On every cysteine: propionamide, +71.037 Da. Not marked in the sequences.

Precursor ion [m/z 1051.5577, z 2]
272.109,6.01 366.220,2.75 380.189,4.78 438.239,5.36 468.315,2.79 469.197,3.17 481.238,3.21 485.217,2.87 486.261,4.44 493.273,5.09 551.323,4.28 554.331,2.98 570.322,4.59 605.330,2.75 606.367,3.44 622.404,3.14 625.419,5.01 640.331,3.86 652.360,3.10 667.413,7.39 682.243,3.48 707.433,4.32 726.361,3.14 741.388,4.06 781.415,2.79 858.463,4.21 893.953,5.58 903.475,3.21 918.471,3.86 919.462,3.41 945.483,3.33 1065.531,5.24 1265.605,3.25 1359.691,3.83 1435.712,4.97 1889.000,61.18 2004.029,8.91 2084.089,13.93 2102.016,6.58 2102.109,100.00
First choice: VNPCIGGVILFHETLYQK (strong, 90%)
Modified residues: only the fixed ones; Monoisotopic mass: 2101.1030 Da; Error: -1.0 ppm; Intensity explained: 58%; Cleavages seen: 8 of 17; Protein: Fructose-bisphosphate aldolase A (ALDOA, P04075); Organism: Homo sapiens; Precursor neutral mass: 2101.101 Da; Residues whose order the peaks leave open: V1-N2, P3-C4, I5-L10, Y16-K18
Ions assigned:
272.109,6.01(none) 366.220,2.75(none) 380.189,4.78(none) 438.239,5.36(y3) 468.315,2.79(none) 469.197,3.17(none) 481.238,3.21(internal HETL) 485.217,2.87(b4) 486.261,4.44(none) 493.273,5.09(none) 551.323,4.28(y4) 554.331,2.98(none) 570.322,4.59(none) 605.330,2.75(none) 606.367,3.44(none) 622.404,3.14(none) 625.419,5.01(none) 640.331,3.86(none) 652.360,3.10(y5) 667.413,7.39(none) 682.243,3.48(none) 707.433,4.32(none) 726.361,3.14(none) 741.388,4.06(none) 781.415,2.79(y6) 858.463,4.21(none) 893.953,5.58(none) 903.475,3.21(none) 918.471,3.86(y7) 919.462,3.41(none) 945.483,3.33(none) 1065.531,5.24(y8) 1265.605,3.25(none) 1359.691,3.83(none) 1435.712,4.97(none) 1889.000,61.18(y16) 2004.029,8.91(none) 2084.089,13.93(none) 2102.016,6.58(none) 2102.109,100.00(p)

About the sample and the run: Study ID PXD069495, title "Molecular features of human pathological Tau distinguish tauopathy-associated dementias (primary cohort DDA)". Sample from Homo sapiens. Experimental condition: material: cerebral cortex; clinical group: Alzheimer disease; extract: sarkosyl-insoluble fraction. Digestion protease: trypsin. Acquired on timsTOF Pro.